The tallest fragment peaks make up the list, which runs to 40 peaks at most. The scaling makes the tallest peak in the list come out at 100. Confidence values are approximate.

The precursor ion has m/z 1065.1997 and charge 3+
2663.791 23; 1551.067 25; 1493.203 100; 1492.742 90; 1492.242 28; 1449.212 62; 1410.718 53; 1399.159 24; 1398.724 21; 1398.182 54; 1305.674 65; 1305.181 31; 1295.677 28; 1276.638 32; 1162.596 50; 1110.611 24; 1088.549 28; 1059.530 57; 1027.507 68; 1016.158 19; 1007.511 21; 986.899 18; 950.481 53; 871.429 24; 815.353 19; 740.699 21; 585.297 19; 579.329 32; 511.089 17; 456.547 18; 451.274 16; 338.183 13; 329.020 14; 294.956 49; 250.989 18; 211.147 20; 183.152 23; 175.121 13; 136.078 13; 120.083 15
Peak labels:
m/z 175.121: y1 +R
m/z 338.183: y2 +Y
m/z 451.274: y3 +L
m/z 579.329: y4 +Q
m/z 1110.611: y8
m/z 1295.677: y10 +NA
m/z 1410.718: y11 +D
m/z 950.481: y15++
m/z 1088.549: y17++ +YL
m/z 1276.638: y20++ +TQF
m/z 1398.182: y23++ +GEG
m/z 1492.242: y25++ +ST
m/z 1027.507: y26+++ +P
m/z 211.147: b2 +LP
m/z 585.297: b6
m/z 871.429: b9 +GTQ
m/z 1492.742: y12-NH3
m/z 183.152: a2
m/z 1059.530: precursor-NH3+++
m/z 120.083: immonium F
m/z 136.078: immonium Y
Assignment: LPSTGEGTQFYLFENVDNAQQFKQLYR
ID confidence: confident, 99%
Other possibilities: none close
Formula: C145H213N37O45
Calculated monoisotopic mass: 3192.5516 Da
Error: +8.0 ppm
Cleavages seen: 15 of 26
From protein: Heme oxygenase 2 (HMOX2, P30519)
Protein positions: 177-203
Precursor neutral mass: 3192.577 Da

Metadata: Biological source: Homo sapiens. Digestion protease: trypsin. Fragmentation was carried out by HCD.